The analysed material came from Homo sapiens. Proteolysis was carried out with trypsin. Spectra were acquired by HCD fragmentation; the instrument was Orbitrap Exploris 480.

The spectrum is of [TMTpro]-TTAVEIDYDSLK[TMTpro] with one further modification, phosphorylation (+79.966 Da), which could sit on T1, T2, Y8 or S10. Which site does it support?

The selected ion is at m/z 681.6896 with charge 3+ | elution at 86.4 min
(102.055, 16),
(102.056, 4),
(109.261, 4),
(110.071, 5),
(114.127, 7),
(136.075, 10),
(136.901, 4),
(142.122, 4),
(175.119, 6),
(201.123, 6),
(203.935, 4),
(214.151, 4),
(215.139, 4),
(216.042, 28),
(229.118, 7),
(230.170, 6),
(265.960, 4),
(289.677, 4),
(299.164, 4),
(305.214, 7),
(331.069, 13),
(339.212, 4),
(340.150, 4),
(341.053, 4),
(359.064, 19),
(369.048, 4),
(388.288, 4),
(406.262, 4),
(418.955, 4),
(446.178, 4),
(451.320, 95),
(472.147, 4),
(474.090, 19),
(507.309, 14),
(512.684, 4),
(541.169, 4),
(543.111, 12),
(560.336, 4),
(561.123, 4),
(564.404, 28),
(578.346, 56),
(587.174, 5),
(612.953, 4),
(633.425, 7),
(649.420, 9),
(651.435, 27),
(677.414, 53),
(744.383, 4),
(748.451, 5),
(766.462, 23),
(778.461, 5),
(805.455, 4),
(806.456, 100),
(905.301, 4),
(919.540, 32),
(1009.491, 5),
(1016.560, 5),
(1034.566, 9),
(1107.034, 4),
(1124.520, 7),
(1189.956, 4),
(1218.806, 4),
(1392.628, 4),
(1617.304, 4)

A modification at Y8 accounts for y3 at 651.435, y4 at 766.462 and b9 at 1392.628, whereas one at S10 does not. Ion evidence (b3 at 578.346, b4 at 677.414 and b5 at 806.456) fits Y8, not T2. Looking at b3 at 578.346, b4 at 677.414 and b5 at 806.456, the match is with Y8, not with T1. [TMTpro]-TTAVEIDY[Phospho]DSLK[TMTpro], modified at Y8.

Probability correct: 0.99
Ion assignments:
451.320 y1
564.404 y2
651.435 y3
766.462 y4
1009.491 y5
1124.520 y6
406.262 b1
507.309 b2
578.346 b3
677.414 b4
806.456 b5
919.540 b6
1034.566 b7
1392.628 b9
633.425 y3-H2O
748.451 y4-H2O
560.336 b3-H2O
1016.560 b7-H2O
649.420 a4
778.461 a5
201.123 internal-SL
229.118 internal-VE
331.069 internal-DY[Phospho]-CO
359.064 internal-DY[Phospho]
472.147 internal-IDY[Phospho]
474.090 internal-DY[Phospho]D
561.123 internal-DY[Phospho]DS
587.174 internal-IDY[Phospho]D
102.055 immonium E
136.075 immonium Y
216.042 immonium Y(ph)
305.214 whole tag